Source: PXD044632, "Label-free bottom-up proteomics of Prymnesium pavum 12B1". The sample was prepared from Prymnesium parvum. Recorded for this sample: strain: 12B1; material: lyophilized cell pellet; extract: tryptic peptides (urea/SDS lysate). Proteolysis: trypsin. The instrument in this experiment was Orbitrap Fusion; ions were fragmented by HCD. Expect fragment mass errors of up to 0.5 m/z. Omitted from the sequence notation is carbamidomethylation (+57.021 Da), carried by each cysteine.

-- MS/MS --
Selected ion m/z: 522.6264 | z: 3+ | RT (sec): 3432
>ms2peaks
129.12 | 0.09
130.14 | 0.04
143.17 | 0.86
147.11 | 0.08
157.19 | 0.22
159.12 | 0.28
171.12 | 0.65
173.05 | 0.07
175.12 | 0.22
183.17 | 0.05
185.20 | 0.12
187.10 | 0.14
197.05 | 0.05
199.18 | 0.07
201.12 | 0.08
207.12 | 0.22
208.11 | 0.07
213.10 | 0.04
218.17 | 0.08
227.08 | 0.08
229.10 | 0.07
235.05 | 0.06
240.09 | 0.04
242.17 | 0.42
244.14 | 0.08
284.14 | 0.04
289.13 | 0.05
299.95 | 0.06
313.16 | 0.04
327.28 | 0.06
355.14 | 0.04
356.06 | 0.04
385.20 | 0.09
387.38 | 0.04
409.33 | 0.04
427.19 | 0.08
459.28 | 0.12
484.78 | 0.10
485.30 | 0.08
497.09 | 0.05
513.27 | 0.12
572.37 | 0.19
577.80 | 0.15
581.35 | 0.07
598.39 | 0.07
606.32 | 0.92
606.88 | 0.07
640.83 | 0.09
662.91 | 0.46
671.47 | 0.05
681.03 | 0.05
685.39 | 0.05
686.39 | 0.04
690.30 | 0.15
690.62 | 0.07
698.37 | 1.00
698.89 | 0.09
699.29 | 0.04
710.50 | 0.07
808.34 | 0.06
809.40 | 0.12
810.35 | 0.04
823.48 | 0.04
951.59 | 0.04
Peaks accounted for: y1 +R (175.12) | y3 +PI (385.20) | y10^2 (577.80) | y11^2 +G (606.32) | y12^2 +L (662.91) | y13^2 +A (698.37) | b2 +AV (171.12) | b3 +A (242.17) | b11^2 (513.27) | y1-H2O (157.19) | a2 (143.17) | y8^2 or b10^2 (484.78)
Peptide candidates:
* AVALGGEQLEGRPIR | confident
Mods: none | Elemental formula: C67H116N22O21 | Theoretical neutral mass: 1564.8685 Da | Share of listed intensity explained: 57% | Bond coverage: 7 of 14 | From protein: RRM domain-containing protein (AB1Y20_020853, A0AB34JYM3)